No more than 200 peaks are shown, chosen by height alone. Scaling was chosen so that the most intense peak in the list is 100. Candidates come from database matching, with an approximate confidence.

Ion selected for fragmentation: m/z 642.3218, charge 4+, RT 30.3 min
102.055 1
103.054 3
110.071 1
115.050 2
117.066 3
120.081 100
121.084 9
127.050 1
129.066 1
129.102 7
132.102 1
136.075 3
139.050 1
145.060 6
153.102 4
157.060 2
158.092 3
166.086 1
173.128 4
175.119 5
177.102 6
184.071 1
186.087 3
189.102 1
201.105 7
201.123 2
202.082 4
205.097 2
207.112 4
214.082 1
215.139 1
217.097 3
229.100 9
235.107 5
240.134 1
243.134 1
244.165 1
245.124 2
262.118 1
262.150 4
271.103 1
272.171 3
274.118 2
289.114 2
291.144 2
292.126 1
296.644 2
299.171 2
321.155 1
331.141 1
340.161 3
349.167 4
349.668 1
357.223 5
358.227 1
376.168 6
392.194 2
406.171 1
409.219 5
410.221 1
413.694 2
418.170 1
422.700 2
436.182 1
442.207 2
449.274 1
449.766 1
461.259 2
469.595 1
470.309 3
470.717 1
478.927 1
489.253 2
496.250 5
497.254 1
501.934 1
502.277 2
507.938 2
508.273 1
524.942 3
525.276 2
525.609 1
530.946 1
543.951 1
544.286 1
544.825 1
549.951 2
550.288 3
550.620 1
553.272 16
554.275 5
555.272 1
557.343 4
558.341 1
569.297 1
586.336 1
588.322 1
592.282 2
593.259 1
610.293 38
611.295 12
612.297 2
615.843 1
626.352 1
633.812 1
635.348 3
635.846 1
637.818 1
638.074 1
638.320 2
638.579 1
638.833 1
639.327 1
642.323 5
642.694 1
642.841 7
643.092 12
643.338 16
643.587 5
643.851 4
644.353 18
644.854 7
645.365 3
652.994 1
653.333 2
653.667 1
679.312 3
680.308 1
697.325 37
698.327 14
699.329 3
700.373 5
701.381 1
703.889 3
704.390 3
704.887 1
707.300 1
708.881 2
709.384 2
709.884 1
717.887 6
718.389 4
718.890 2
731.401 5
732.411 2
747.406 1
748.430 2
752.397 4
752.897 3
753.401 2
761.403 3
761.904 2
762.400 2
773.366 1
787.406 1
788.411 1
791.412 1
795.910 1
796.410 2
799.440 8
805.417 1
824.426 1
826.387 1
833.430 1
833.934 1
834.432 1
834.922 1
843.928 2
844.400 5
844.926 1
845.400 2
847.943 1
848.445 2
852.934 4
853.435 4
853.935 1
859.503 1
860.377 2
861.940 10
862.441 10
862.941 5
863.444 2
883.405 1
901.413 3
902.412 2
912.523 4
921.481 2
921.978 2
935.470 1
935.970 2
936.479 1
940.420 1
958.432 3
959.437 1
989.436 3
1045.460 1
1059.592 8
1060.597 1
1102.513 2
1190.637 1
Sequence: SLRISSSKGSLGGGFSSGGFSGGSFSR (prob. 99%)
Modified residues: none; Calculated monoisotopic mass: 2565.2572 Da; Error: +0.4 ppm; Matched intensity: 70%; Cleavages seen: 21 of 26; Species: Homo sapiens
Peaks accounted for: 175.119 y1, 262.150 y2, 409.219 y3, 496.250 y4, 553.272 y5, 610.293 y6, 697.325 y7, 349.167 y7^2+, 844.400 y8, 422.700 y8^2+, 901.413 y9, 958.432 y10, 1045.460 y11, 201.123 b2, 357.223 b3, 470.309 b4, 557.343 b5, 731.401 b7, 859.503 b8, 502.277 b10^2+, 615.843 b13^2+, 644.353 b14^2+, 717.887 b15^2+, 478.927 b15^3+, 761.403 b16^2+, 507.938 b16^3+, 833.430 b18^2+, 861.940 b19^2+, 935.470 b20^2+, 652.994 b21^3+, 158.092 y1-17, 245.124 y2-17, 392.194 y3-17, 592.282 y6-18, 296.644 y6-18^2+, 679.312 y7-18, 340.161 y7-18^2+, 826.387 y8-18, 413.694 y8-18^2+, 883.405 y9-18, 442.207 y9-18^2+, 940.420 y10-18, 470.717 y10-18^2+, 635.348 b14-18^2+, 708.881 b15-18^2+, 752.397 b16-18^2+, 795.910 b17-18^2+, 796.410 b17-17^2+, 824.426 b18-18^2+, 852.934 b19-18^2+, 173.128 a2, 637.818 precursor-18^4+, 642.323 precursor^4+, 115.050 int(GG), 117.066 int(GS-28), 127.050 int(GS-18), 145.060 int(GS), 177.102 int(GF-28), 184.071 int(SGG-18), 202.082 int(SGG), 205.097 int(GF), 207.112 int(FS-28), 217.097 int(FS-18), 235.107 int(FS), 262.118 int(GGF), 274.118 int(GFS-18), 289.114 int(SSGG), 292.126 int(GFS), 120.081 imm F, 121.084 imm F iso1, 349.668 y7^2+ iso1, 358.227 b3 iso1, 410.221 y3 iso1, 497.254 y4 iso1, 508.273 b16^3+ iso1, 554.275 y5 iso1, 611.295 y6 iso1, 612.297 y6 iso2, 635.846 b14-18^2+ iso1, 638.074 precursor-18^4+ iso1, 638.320 precursor-18^4+ iso2, 644.854 b14^2+ iso1, 653.333 b21^3+ iso1, 653.667 b21^3+ iso2, 698.327 y7 iso1, 699.329 y7 iso2, 709.384 b15-18^2+ iso1, 709.884 b15-18^2+ iso2, 718.389 b15^2+ iso1, 718.890 b15^2+ iso2, 732.411 b7 iso1, 752.897 b16-18^2+ iso1, 753.401 b16-18^2+ iso2, 761.904 b16^2+ iso1, 762.400 b16^2+ iso2, 833.934 b18^2+ iso1, 834.432 b18^2+ iso2, 845.400 y8 iso1, 853.435 b19-18^2+ iso1, 853.935 b19-18^2+ iso2, 862.441 b19^2+ iso1, 862.941 b19^2+ iso2, 863.444 b19^2+ iso3, 902.412 y9 iso1, 935.970 b20^2+ iso1, 936.479 b20^2+ iso2, 959.437 y10 iso1

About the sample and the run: Species of origin: Homo sapiens. Peptides were fragmented with HCD.